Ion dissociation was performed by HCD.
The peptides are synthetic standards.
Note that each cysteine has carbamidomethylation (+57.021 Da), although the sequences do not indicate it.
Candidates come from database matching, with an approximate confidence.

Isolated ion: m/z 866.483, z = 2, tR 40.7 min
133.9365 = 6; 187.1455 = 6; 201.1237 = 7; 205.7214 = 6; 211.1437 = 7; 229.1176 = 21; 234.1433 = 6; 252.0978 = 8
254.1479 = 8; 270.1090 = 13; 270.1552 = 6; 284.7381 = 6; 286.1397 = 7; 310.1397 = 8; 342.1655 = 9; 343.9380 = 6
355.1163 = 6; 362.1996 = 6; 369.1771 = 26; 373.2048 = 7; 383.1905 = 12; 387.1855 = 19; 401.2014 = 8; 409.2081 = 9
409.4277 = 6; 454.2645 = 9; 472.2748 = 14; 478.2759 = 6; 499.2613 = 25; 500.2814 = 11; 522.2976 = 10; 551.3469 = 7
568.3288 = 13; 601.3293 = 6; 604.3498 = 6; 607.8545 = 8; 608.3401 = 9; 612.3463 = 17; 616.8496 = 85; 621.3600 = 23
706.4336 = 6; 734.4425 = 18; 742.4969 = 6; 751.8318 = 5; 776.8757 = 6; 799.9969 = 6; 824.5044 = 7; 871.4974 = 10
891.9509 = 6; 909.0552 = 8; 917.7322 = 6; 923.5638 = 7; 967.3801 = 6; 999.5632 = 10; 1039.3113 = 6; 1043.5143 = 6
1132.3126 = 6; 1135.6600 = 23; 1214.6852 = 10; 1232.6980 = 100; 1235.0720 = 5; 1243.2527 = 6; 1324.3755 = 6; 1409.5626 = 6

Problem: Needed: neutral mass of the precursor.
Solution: 1730.951 Da, where the mass equals 2 times (m/z − 1.00728).

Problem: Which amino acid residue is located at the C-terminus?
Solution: Lysine, i.e. K.

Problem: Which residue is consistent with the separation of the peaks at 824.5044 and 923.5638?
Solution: The residue mass of valine (V) is 99.0684, which matches the gap of 99.0594.

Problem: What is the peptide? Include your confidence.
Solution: VEGTLPPDVLVIHQSK (confident)

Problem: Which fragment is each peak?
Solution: 1232.6980: y(11), 616.8496: y(11)^2, 369.1771: b(4)-H2O, 499.2613: y(4), 1135.6600: y(10), 621.3600: internal PPDVLV, 229.1176: b(2), 387.1855: b(4), 612.3463: y(5), 472.2748: a(5), 568.3288: y(10)^2, 500.2814: b(5), 1214.6852: y(11)-H2O, 608.3401: y(11)-NH3^2, 409.2081: internal PPDV, 607.8545: y(11)-H2O^2, 401.2014: internal EGTL, 310.1397: internal PPD, 824.5044: y(7), 286.1397: b(3), 923.5638: y(8), 201.1237: a(2), 211.1437: internal LP, 362.1996: y(3), 234.1433: y(2), 478.2759: internal VIHQ

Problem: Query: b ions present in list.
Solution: b2, b3, b4 and b5.

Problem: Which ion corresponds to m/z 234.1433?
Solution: The signal at m/z 234.1433 corresponds to y(2), namely the last 2 residues (SK), charge 1+.

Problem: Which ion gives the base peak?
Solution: Ion: y(11). m/z: 1232.6980. Corresponds to the last 11 residues (PPDVLVIHQSK), charge 1+.

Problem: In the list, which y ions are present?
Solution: y2, y3, y4, y5, y7, y8, y10 and y11.